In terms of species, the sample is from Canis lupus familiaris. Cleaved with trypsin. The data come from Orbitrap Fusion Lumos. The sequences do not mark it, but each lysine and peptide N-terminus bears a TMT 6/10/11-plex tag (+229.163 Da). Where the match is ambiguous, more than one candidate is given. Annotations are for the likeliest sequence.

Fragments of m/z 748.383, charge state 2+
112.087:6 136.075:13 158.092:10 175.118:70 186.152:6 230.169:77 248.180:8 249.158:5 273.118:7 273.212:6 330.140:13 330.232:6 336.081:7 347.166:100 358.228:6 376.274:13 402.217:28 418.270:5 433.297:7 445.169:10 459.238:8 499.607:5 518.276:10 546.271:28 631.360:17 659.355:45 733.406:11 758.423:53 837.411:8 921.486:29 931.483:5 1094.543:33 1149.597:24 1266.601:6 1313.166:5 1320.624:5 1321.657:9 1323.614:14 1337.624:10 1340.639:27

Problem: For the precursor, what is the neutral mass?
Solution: By the relation M = (m/z − 1.00728) × 2, M is 1494.751 Da.

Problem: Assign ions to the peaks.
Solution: 112.09 = imm(R-NH3), 136.08 = imm(Y), 158.09 = y1-NH3, 175.12 = y1, 230.17 = tag ion, 273.12 = y2-NH3, 330.14 = y3-NH3, 347.17 = y3, 402.22 = b2, 445.17 = y4-NH3, 459.24 = b3, 518.28 = a4, 546.27 = b4, 631.36 = a5, 659.36 = b5, 758.42 = b6, 837.41 = y7, 921.49 = b7, 1094.54 = y10, 1149.60 = b9

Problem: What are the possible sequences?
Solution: GDGSIVYLDGDR
Match probability: 99%
Alternatives: -